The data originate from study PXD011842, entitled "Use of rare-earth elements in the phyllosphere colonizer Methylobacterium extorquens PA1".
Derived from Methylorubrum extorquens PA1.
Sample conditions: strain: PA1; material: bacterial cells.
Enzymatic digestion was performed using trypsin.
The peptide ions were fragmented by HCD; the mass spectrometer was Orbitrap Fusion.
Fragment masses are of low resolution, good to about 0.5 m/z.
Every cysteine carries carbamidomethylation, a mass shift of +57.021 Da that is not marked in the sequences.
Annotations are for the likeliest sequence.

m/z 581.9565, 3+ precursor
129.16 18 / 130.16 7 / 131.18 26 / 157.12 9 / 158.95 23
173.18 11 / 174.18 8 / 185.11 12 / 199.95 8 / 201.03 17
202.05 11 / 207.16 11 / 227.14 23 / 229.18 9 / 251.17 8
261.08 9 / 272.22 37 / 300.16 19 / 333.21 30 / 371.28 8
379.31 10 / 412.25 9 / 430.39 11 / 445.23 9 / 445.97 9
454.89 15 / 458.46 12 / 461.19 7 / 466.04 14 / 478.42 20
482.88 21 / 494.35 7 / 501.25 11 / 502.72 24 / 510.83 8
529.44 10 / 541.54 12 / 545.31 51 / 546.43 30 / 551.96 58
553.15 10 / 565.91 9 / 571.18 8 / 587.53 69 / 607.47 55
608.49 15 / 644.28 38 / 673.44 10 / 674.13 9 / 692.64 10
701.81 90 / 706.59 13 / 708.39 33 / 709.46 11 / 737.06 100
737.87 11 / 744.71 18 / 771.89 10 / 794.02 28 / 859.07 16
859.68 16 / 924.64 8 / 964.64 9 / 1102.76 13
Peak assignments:
mz,ion
333.21,y3+ +TGR
545.31,y5+ +PD
673.44,y6+ +K
859.68,y8+ +DA
466.04,y9++ +A
551.96,y11++ +GD
587.53,y12++ +A
644.28,y13++ +L
701.81,y14++ +D
737.06,y15++ +A
529.44,y16+++ +L
158.95,b2+ +SA
272.22,b3+ +L
458.46,b5+ +AD
571.18,b6+ +L
706.59,b15++
157.12,y1-H2O+
131.18,a2+
Possible identities:
- SALADLAGDADAKPDTGR (0.99)
Molecular formula: C71H118N22O29 | Theoretical neutral mass: 1742.8435 Da | Precursor error: +2.4 ppm | Intensity explained: 49% | Backbone bonds with an ion: 11 of 17 | Measured neutral mass: 1742.848 Da | Order not fixed by the main ion series: S1-A2, G8-D9, D11-A12, P14-D15, T16-R18